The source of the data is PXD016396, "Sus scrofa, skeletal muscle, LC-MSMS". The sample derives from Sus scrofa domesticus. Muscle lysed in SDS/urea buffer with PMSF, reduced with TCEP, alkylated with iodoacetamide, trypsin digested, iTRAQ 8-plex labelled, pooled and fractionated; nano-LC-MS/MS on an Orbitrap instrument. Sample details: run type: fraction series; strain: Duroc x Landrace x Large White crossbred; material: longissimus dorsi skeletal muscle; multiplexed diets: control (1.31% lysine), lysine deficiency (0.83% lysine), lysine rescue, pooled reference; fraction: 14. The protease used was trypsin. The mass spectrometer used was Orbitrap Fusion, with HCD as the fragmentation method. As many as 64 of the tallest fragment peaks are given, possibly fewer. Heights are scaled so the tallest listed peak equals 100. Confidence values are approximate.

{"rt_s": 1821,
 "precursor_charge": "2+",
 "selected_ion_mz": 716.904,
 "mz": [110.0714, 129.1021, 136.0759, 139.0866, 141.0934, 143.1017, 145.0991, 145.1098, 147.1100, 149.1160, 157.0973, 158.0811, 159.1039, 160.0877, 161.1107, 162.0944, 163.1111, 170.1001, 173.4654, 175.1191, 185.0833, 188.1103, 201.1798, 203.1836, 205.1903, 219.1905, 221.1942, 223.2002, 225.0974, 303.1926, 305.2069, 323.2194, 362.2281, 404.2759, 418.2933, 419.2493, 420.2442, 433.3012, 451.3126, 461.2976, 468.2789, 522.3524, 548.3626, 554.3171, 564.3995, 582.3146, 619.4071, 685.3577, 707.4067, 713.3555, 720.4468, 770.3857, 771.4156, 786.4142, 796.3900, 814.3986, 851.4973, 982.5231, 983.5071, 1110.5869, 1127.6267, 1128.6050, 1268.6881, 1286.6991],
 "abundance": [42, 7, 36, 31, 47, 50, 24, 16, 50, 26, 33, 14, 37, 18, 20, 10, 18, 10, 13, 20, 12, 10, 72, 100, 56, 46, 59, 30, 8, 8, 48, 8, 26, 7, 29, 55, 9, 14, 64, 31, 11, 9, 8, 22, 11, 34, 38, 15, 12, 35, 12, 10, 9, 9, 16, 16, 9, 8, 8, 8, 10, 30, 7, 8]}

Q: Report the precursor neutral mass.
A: Computed: 1431.793 Da. Method: (m/z − 1.00728) × 2.

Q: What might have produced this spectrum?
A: [+304.2054]-NYMTPAK[+304.2054]
Match confidence: 0.99

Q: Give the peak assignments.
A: [(451.3126, "y1"), (419.2493, "b1"), (619.4071, "y3"), (136.0759, "imm Y"), (713.3555, "b3"), (582.3146, "b2"), (554.3171, "a2"), (796.3900, "b4-H2O"), (814.3986, "b4"), (685.3577, "a3"), (433.3012, "y1-H2O"), (720.4468, "y4"), (522.3524, "y2"), (851.4973, "y5")]

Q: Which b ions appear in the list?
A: b1, b2, b3 and b4.